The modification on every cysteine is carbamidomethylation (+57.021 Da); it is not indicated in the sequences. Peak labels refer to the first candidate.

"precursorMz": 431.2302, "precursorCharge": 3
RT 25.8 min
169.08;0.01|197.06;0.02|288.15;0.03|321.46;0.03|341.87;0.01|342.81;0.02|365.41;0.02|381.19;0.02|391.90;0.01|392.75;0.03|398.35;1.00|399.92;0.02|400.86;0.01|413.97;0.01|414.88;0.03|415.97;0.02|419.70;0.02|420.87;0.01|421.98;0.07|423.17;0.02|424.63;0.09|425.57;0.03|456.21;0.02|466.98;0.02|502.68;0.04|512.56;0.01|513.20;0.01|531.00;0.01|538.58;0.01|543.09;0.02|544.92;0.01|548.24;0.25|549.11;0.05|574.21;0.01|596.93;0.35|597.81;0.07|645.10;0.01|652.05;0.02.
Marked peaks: 288.15 is y_2 +IR, 548.24 is y_9 2+, 596.93 is y_10 2+ +P, 398.35 is y_10 3+, 502.68 is b_9 2+
Top candidate: VPALEHNNEIR (confident, 99%)
Modifications: none | Monoisotopic mass: 1290.6680 Da | Mass error: +0.6 ppm | Matched intensity: 68% | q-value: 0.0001 | Residues whose order the peaks leave open: A3-E9, I10-R11

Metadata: Protein cleavage by trypsin. Precursors were fragmented using CID. Fragments were measured at unit resolution, so match them within 0.5 m/z.